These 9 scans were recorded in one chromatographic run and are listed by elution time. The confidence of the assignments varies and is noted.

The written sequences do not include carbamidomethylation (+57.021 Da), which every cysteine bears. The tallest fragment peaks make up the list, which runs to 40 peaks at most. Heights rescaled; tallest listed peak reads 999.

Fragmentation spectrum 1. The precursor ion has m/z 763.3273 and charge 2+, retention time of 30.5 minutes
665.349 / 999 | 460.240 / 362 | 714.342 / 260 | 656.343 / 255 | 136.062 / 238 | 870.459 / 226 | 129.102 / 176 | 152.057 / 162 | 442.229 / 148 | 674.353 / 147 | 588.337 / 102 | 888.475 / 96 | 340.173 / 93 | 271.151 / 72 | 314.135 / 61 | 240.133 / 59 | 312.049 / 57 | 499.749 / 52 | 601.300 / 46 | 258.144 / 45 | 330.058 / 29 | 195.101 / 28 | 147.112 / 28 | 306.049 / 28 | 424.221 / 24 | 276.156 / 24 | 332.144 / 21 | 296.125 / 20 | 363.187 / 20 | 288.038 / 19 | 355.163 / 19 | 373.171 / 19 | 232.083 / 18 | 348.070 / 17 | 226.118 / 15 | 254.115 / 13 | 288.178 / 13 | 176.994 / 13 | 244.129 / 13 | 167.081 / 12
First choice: RNS(ph)SFS(ph)VKPSEK - 0.50; or RNS(ph)S(ph)FSVKPSEK - 0.35; or RNSS(ph)FS(ph)VKPSEK - 0.10
These differ only in where the modification sits.
From protein: DENN domain containing 4A (Dennd4a, E9Q8V6)
Position in protein: 1149-1160
Explained peaks for the first candidate: 129.102 = y1-H2O, 147.112 = y1, 258.144 = y2-H2O, 271.151 = b2, 276.156 = y2, 296.125 = int(PSE-H2O), 314.135 = int(PSE), 340.173 = b3-H3PO4, 363.187 = y3, 442.229 = y4-H2O, 460.240 = y4, 588.337 = y5, 714.342 = precursor-H3PO4++

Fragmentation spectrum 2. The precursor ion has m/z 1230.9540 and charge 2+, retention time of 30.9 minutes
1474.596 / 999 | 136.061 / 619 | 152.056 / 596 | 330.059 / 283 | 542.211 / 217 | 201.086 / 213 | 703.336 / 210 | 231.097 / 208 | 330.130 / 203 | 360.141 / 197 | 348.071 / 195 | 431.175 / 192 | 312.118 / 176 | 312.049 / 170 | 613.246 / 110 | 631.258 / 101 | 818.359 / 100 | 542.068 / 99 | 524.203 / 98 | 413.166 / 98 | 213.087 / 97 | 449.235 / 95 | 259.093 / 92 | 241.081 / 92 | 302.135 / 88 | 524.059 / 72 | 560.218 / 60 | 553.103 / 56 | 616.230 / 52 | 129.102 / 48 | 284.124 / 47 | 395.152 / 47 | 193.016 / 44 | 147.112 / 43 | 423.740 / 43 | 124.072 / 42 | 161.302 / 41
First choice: AETEEAEEPEEDGEDNAS(ph)GSASK - 0.80; or AETEEAEEPEEDGEDNASGS(ph)ASK - 0.10; or AETEEAEEPEEDGEDNASGSAS(ph)K - 0.05
These differ only in where the modification sits.
From protein: Microtubule-associated protein 1B (Map1b, P14873)
Position in protein: 943-965
Explained peaks for the first candidate: 129.102 = y1-H2O, 147.112 = y1, 201.086 = b2, 213.087 = int(ET-H2O), 231.097 = int(ET), 241.081 = int(EE-H2O), 259.093 = int(EE), 284.124 = b3-H2O, 302.135 = b3, 312.118 = int(EEA-H2O), 330.130 = int(EEA), 360.141 = int(ETE), 413.166 = b4-H2O, 431.175 = b4, 449.235 = y5, 542.211 = b5-H2O, 560.218 = b5, 613.246 = b6-H2O, 616.230 = y6, 631.258 = b6, 703.336 = y8-H3PO4, 818.359 = y9-H3PO4, 1474.596 = y15-H3PO4

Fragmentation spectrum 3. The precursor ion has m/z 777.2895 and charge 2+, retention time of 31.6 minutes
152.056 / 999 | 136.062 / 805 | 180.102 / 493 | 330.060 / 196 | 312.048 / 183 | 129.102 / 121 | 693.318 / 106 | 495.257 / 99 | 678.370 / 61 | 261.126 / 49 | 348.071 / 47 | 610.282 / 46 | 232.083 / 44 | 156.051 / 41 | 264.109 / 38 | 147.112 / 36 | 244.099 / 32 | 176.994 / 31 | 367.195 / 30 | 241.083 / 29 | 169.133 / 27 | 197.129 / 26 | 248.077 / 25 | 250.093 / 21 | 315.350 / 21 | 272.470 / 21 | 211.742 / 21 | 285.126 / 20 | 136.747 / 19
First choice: LM(ox)EDEET(ph)DQGYK - 0.90
From protein: Coilin (Coil, Q5SU73)
Position in protein: 116-127
Explained peaks: 129.102 = y1-H2O, 147.112 = y1, 197.129 = b2-CH4SO, 261.126 = b2, 367.195 = y3, 495.257 = y4, 610.282 = y5, 693.318 = y6-H3PO4

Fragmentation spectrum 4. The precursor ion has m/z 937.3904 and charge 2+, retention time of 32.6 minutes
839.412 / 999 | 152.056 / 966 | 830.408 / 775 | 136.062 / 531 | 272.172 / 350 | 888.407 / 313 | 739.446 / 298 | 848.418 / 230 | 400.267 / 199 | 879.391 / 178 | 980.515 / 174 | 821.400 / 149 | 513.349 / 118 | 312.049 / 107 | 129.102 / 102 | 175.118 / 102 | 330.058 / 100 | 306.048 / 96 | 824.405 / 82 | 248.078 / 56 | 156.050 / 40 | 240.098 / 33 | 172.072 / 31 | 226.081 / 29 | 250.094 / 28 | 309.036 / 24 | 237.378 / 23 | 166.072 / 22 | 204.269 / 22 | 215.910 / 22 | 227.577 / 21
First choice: (pyro)-QQS(ph)SSSKGDS(ph)PELKPR - 0.30; or (pyro)-QQSS(ph)SSKGDS(ph)PELKPR - 0.25; or (pyro)-QQSSS(ph)SKGDS(ph)PELKPR - 0.20; or (pyro)-QQSSSS(ph)KGDS(ph)PELKPR - 0.15; or something else - 0.10
These differ only in where the modification sits.
From protein: Disabled homolog 2-interacting protein (Dab2ip, Q3UHC7)
Position in protein: 969-984
Explained peaks for the first candidate: 175.118 = y1, 240.098 = b2, 272.172 = y2, 400.267 = y3, 513.349 = y4, 739.446 = y6, 888.407 = precursor-H3PO4++, 980.515 = y9-H3PO4

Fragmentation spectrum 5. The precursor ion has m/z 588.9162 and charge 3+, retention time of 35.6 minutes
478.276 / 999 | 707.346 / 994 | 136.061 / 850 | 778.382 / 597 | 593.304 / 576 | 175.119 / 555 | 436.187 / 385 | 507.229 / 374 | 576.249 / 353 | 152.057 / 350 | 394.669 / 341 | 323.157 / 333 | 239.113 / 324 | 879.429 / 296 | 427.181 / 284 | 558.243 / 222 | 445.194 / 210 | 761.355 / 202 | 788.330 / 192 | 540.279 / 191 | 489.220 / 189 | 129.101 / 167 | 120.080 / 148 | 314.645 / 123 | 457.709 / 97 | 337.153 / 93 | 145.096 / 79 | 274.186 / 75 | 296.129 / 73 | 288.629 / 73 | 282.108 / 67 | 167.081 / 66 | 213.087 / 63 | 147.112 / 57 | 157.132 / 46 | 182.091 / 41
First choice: HTGPNS(ph)PDTANDGFVR - 0.99
Explained peaks: 120.080 = Imm-F, 175.119 = y1, 213.087 = int(PD), 239.113 = b2, 274.186 = y2, 288.629 = b6-H3PO4++, 337.153 = b7-H3PO4++, 394.669 = b8-H3PO4++, 445.194 = b9-H3PO4++, 478.276 = y4, 489.220 = b5-H2O, 507.229 = b5, 576.249 = b6-H3PO4, 593.304 = y5, 707.346 = y6, 761.355 = y7-NH3, 778.382 = y7, 788.330 = b8-H3PO4, 879.429 = y8

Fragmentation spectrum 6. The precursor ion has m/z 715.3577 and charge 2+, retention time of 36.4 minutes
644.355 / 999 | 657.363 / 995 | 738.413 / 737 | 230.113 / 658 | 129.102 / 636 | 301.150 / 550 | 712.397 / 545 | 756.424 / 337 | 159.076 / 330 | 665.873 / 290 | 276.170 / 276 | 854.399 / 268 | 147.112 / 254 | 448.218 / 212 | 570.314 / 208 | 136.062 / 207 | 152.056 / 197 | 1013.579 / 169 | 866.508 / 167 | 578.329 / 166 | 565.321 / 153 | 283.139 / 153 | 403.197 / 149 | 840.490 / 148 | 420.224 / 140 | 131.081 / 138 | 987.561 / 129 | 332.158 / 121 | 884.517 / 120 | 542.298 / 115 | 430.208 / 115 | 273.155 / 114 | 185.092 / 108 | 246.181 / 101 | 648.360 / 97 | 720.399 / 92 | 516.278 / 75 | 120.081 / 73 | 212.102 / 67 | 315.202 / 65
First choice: SAAAFKPVGSTS(ph)VK - 0.75; or SAAAFKPVGS(ph)TSVK - 0.15; or SAAAFKPVGST(ph)SVK - 0.05
These differ only in where the modification sits.
From protein: PDZ and LIM domain protein 5 (Pdlim5, Q8CI51)
Position in protein: 345-358
Explained peaks for the first candidate: 120.081 = Imm-F, 129.102 = y1-H2O, 131.081 = a2, 147.112 = y1, 159.076 = b2, 212.102 = b3-H2O, 230.113 = b3, 246.181 = y2, 273.155 = a4, 283.139 = b4-H2O, 301.150 = b4, 315.202 = y3-H3PO4, 420.224 = a5, 430.208 = b5-H2O, 448.218 = b5, 756.424 = y8-H3PO4, 854.399 = y8, 884.517 = y9-H3PO4

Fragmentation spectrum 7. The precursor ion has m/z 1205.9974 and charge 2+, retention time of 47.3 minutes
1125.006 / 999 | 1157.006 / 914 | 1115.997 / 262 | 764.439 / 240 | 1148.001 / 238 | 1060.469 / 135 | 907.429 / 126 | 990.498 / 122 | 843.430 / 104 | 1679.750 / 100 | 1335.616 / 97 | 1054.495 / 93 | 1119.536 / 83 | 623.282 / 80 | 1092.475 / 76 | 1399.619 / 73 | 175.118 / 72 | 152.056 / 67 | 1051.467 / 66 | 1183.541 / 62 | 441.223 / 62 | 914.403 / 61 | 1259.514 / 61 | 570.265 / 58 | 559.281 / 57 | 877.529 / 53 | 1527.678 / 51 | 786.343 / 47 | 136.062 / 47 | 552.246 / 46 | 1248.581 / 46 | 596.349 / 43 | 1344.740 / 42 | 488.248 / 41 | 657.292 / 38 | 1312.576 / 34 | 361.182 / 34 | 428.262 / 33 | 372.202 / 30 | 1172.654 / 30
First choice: KGWS(ph)ESEQSEEFGGGIATM(ox)ER - 0.70; or KGWSES(ph)EQSEEFGGGIATM(ox)ER - 0.25
These differ only in where the modification sits.
From protein: LIM domain and actin-binding protein 1 (Lima1, Q9ERG0)
Position in protein: 612-632
Explained peaks for the first candidate: 175.118 = y1, 372.202 = b3, 441.223 = b4-H3PO4, 488.248 = y4-CH4SO, 552.246 = y4, 559.281 = y5-CH4SO, 570.265 = b5-H3PO4, 623.282 = y5, 657.292 = b6-H3PO4, 786.343 = b7-H3PO4, 843.430 = y9-CH4SO, 907.429 = y9, 914.403 = b8-H3PO4, 990.498 = y10-CH4SO, 1054.495 = y10, 1119.536 = y11-CH4SO, 1157.006 = precursor-H3PO4++, 1183.541 = y11, 1248.581 = y12-CH4SO, 1259.514 = b11-H3PO4, 1312.576 = y12, 1335.616 = y13-CH4SO, 1399.619 = y13, 1527.678 = y14, 1679.750 = y16-CH4SO

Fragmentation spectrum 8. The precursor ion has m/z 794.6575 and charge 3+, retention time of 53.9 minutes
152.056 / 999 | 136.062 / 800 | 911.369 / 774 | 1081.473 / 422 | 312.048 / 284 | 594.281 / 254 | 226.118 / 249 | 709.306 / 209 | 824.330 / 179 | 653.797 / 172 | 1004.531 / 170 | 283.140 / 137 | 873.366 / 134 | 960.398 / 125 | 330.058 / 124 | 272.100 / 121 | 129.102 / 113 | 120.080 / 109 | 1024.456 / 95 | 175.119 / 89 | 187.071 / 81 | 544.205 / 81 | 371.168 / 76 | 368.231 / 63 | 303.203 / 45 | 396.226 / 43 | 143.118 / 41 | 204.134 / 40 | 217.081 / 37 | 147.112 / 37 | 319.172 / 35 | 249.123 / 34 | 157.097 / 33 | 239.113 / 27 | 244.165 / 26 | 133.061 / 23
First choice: DTTSFEDIS(ph)PQGISDDSSTGSR - 0.60; or DTTS(ph)FEDISPQGISDDSSTGSR - 0.20; or DTT(ph)SFEDISPQGISDDSSTGSR - 0.10
These differ only in where the modification sits.
Explained peaks for the first candidate: 120.080 = Imm-F, 175.119 = y1, 217.081 = b2, 283.140 = int(PQG), 319.172 = y3, 396.226 = int(PQGI), 594.281 = y6, 653.797 = y13++, 709.306 = y7, 824.330 = y8, 911.369 = y9, 1024.456 = y10, 1081.473 = y11

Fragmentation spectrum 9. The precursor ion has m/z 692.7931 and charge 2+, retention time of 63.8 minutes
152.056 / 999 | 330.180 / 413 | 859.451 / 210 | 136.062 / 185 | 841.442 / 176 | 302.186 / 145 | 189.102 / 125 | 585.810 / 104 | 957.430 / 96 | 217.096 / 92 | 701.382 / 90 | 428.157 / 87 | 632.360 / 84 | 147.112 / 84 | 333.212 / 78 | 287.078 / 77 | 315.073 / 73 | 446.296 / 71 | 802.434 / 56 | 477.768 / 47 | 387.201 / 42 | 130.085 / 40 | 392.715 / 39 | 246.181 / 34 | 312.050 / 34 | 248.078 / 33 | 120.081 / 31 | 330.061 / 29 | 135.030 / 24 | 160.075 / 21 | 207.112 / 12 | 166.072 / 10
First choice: S(ph)FLGTS(ph)GELSVK - 0.90; or S(ph)FLGT(ph)SGELSVK - 0.05
These differ only in where the modification sits.
From protein: Inactive tyrosine-protein kinase PEAK1 (Peak1, Q69Z38)
Position in protein: 640-651
Explained peaks for the first candidate: 120.081 = Imm-F, 130.085 = y1-NH3, 147.112 = y1, 217.096 = b2-H3PO4, 246.181 = y2, 287.078 = a2, 315.073 = b2, 330.180 = b3-H3PO4, 333.212 = y3, 387.201 = b4-H3PO4, 428.157 = b3, 446.296 = y4, 632.360 = y6, 701.382 = y7-H3PO4, 802.434 = y8-H3PO4, 859.451 = y9-H3PO4, 957.430 = y9

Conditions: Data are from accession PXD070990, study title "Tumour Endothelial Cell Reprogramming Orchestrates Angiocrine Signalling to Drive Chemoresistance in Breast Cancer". The sample material stems from Mus musculus. The study asks how doxorubicin-induced reprogramming of tumour endothelial cells alters angiocrine signalling and promotes chemoresistance in the MMTV-PyMT mouse breast cancer model. For phosphoproteomics, MMTV-PyMT tumour-derived cancer cells were primed with conditioned media from tumour endothelial cells treated with vehicle or doxorubicin, then treated with vehicle (PBS) or doxorubicin for 45 minutes or 2 days. Sample details: strain: MMTV-PyMT tumour-derived cancer cells; material: cultured tumour epithelial cells; time: 2 days; extract: phosphopeptides (TiO2 enrichment). Cleaved with trypsin. Instrument for these spectra: Q Exactive.